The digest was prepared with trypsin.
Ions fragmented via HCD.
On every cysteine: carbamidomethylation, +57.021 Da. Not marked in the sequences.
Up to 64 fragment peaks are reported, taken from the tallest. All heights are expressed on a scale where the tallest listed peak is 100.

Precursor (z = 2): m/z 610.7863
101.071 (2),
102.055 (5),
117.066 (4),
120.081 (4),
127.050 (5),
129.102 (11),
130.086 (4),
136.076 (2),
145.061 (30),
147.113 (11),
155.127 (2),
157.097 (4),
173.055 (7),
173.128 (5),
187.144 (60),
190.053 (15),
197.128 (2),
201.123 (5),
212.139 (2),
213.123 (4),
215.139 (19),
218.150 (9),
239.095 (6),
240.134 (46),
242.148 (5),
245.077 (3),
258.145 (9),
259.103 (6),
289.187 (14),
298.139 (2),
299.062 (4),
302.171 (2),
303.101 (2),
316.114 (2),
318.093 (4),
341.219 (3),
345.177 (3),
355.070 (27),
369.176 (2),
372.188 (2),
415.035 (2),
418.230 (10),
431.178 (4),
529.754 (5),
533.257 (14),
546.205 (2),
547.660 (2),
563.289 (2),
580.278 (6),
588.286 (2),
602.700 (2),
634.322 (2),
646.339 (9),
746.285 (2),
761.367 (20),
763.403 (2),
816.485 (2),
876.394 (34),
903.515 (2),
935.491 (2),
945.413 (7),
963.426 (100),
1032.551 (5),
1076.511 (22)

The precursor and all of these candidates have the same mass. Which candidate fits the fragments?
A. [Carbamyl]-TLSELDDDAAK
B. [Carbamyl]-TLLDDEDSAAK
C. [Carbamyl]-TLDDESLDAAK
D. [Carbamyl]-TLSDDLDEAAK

Chosen: D ([Carbamyl]-TLSDDLDEAAK).

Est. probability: 0.99
Annotation: [(147.113, "y1"), (218.150, "y2"), (289.187, "y3"), (418.230, "y4"), (533.257, "y5"), (646.339, "y6"), (761.367, "y7"), (876.394, "y8"), (963.426, "y9"), (1076.511, "y10"), (145.061, "b1"), (258.145, "b2"), (345.177, "b3"), (129.102, "y1-H2O"), (130.086, "y1-NH3"), (201.123, "y2-NH3"), (945.413, "y9-H2O"), (529.754, "y10-H2O^2"), (240.134, "b2-H2O"), (117.066, "a1"), (245.077, "internal DE"), (316.114, "internal DEA"), (318.093, "internal SDD"), (431.178, "internal LSDD"), (102.055, "immonium E")]